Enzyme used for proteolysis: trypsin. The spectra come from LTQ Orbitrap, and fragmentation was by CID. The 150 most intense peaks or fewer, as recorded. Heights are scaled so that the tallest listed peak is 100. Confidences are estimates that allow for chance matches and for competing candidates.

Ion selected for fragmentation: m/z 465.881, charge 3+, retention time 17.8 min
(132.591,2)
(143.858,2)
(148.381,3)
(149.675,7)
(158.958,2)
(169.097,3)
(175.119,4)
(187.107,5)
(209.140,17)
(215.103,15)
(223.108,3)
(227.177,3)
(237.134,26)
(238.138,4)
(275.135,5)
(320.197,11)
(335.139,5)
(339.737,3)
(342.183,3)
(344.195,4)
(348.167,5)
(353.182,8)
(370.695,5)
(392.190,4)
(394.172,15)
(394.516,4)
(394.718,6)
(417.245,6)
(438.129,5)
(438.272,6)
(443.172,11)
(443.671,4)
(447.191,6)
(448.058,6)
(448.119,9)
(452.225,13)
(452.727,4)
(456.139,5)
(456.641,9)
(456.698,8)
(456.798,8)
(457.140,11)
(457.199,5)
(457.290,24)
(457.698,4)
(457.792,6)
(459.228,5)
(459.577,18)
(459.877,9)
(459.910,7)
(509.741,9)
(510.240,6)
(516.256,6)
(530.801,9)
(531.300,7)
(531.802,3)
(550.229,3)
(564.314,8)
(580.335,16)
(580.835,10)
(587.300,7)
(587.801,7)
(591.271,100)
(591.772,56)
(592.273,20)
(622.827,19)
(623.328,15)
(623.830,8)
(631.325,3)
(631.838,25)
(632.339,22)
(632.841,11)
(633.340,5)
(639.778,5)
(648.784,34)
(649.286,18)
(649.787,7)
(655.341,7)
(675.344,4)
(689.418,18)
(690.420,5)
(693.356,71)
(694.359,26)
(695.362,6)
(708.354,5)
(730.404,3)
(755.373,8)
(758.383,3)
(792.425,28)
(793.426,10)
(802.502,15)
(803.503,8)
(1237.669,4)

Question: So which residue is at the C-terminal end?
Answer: Arginine, i.e. R.

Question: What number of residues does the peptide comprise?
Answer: Number of residues: 12.

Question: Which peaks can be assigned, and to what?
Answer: 175.119 = y1; 342.183 = y6^2+; 370.695 = y7^2+; 452.225 = y8^2+; 509.741 = y9^2+; 591.271 = y10^2+; 394.516 = y10^3+; 648.784 = y11^2+; 215.103 = b2; 639.778 = y11-18^2+; 187.107 = a2; 459.877 = precursor-18^3+; 452.727 = y8^2+ iso1; 510.240 = y9^2+ iso1; 591.772 = y10^2+ iso1; 592.273 = y10^2+ iso2; 649.286 = y11^2+ iso1; 649.787 = y11^2+ iso2

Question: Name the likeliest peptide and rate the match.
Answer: VDYDYGHINGSR
Confidence in the match: 0.99